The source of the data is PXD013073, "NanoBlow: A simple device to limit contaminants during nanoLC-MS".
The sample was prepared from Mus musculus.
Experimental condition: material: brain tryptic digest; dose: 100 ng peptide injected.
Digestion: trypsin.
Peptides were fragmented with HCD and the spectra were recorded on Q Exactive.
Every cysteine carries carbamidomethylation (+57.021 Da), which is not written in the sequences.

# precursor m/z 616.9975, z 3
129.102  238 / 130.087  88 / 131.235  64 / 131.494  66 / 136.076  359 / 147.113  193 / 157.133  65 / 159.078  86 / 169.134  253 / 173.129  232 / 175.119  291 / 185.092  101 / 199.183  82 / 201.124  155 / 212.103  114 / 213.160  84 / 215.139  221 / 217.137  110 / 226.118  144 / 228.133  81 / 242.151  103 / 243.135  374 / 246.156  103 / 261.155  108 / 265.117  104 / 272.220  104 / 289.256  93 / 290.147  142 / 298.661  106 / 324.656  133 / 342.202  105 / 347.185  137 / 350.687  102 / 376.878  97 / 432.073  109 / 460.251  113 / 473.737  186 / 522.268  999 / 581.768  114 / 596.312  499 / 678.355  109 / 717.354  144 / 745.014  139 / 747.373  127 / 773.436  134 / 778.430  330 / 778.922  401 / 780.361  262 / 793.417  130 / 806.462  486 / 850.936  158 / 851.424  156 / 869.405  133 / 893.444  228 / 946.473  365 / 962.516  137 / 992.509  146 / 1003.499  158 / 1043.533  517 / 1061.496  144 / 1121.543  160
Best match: KPAQGNPLPPQIFNGDR (probable, 90%)
Formula: C82H129N25O24
Precursor error: +3.5 ppm
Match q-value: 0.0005
Protein: SH3 domain-binding glutamic acid-rich-like protein 2 (Sh3bgrl2, Q8BG73)
Taxon: Mus musculus
Measured neutral mass: 1847.971 Da
Labelled peaks:
175.119	y1+
290.147	y2+
298.661	b6++
347.185	b7++
473.737	y8++
522.268	y9++
596.312	b6+
806.462	b8+
946.473	y8+
1043.533	y9+